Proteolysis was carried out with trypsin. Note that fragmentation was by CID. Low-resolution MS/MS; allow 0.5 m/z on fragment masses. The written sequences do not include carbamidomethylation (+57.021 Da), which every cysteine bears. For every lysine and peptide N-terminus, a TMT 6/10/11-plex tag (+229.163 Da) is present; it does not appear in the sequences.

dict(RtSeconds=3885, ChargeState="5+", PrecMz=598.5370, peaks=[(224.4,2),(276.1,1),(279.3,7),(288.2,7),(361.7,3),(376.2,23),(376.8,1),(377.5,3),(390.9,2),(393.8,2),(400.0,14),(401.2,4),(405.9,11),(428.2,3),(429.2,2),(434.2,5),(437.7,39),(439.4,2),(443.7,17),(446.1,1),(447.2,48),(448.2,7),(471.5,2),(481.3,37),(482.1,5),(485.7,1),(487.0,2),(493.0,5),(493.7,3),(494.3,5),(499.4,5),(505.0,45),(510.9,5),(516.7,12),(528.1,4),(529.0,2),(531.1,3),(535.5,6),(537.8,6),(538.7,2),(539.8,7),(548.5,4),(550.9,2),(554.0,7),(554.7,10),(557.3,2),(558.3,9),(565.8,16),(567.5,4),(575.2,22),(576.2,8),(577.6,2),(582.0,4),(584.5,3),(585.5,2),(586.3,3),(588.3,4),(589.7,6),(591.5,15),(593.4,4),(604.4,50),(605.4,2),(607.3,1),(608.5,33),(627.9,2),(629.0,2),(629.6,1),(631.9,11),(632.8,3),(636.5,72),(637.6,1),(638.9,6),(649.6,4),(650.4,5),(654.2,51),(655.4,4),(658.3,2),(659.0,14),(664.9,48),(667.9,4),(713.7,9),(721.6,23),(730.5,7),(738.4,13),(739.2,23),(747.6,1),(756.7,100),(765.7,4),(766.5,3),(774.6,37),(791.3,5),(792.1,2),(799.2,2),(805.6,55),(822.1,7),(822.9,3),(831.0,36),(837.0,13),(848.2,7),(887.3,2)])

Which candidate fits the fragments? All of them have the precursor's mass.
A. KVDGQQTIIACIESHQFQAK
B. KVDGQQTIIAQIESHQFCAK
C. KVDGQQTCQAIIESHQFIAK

A, which is KVDGQQTIIACIESHQFQAK. Looking at matched b and y ions, we get 31 for A, 23 for B and 15 for C.

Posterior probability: 99%
Annotated peaks: 756.7 b16³⁺ or b10²⁺, 805.6 b17³⁺, 664.9 b8²⁺, 447.2 y2, 774.6 y11²⁺, 831.0 y12²⁺, 608.5 b7²⁺, 721.6 b9²⁺, 739.2 y10²⁺, 376.2 y1, 575.2 y3, 659.0 y9²⁺, 837.0 b11²⁺, 516.7 y11³⁺, 713.7 b15³⁺, 558.3 y3-NH3 or b6²⁺, 576.2 y3 13C, 448.2 y2 13C